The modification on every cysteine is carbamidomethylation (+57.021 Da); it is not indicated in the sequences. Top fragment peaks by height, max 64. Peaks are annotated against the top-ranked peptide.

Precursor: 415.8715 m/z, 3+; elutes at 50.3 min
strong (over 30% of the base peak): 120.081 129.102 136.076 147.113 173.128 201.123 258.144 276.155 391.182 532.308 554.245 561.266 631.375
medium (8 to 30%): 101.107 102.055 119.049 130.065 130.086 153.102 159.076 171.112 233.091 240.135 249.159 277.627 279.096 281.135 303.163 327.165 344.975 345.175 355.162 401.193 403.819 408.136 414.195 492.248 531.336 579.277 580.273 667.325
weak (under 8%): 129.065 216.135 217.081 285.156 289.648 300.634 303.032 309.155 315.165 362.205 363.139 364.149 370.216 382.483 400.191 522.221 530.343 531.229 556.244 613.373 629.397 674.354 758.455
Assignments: 101.107 (a1) | 102.055 (immonium E) | 120.081 (immonium F) | 129.102 (y1-H2O) | 130.086 (y1-NH3) | 136.076 (immonium Y) | 147.113 (y1) | 173.128 (internal SL-CO) | 201.123 (internal SL) | 216.135 (b2) | 217.081 (internal SE) | 258.144 (y2-H2O) | 276.155 (y2) | 277.627 (y4^2) | 279.096 (internal YD) | 281.135 (b5-H2O^2) | 327.165 (b3-H2O) | 345.175 (b3) | 364.149 (internal SEF) | 391.182 (y3) | 492.248 (b4) | 554.245 (y4) | 561.266 (b5-H2O) | 579.277 (b5) | 667.325 (y5) | 674.354 (b6-H2O)
Plausible peptides:
* KSEFSLYDEK (0.99)
PTMs: none; Elemental formula: C56H84N12O20; Mass error: +0.2 ppm; Organism: Bacillus atrophaeus; Neutral mass: 1244.593 Da; Stretches of unproven order: K1-S2

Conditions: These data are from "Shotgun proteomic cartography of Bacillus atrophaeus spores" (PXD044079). Organism of origin: Bacillus atrophaeus ATCC 9372. Sample details: strain: ATCC 9372; material: spores; extract: SDS-PAGE single band, trypsin digest. The proteins were cleaved with trypsin. Source instrument: Q Exactive HF.